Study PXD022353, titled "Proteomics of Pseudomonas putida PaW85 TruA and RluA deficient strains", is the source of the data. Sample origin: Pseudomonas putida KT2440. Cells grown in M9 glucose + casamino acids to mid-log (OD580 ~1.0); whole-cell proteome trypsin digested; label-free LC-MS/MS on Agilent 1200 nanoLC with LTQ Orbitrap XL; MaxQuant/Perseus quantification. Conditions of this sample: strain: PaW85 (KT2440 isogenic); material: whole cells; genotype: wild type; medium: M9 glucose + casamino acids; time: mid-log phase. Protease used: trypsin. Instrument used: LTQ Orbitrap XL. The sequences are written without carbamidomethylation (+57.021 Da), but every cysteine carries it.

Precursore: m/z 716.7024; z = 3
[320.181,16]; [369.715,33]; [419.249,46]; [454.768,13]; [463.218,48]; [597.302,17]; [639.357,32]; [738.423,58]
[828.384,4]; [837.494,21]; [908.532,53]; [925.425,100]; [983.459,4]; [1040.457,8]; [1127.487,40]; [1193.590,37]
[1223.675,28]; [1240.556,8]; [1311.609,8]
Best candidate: RLSPNAVVAISDPSWENHR (45%) / RISPNAVVAISDPSWENHR (45%)
Leucine and isoleucine cannot be told apart here.
Measured neutral mass: 2147.085 Da
Fragment annotation (best match): 925.425 [y7+]; 738.423 [b7+]; 908.532 [b9+]; 463.218 [y7++]; 419.249 [b8++]; 1127.487 [y9+]; 369.715 [b7++]; 639.357 [b6+]; 1223.675 [b12+]; 837.494 [b8+]; 320.181 [b6++]; 454.768 [b9++]; 1311.609 [y11+]; 1240.556 [y10+]; 1040.457 [y8+]; 828.384 [y6+]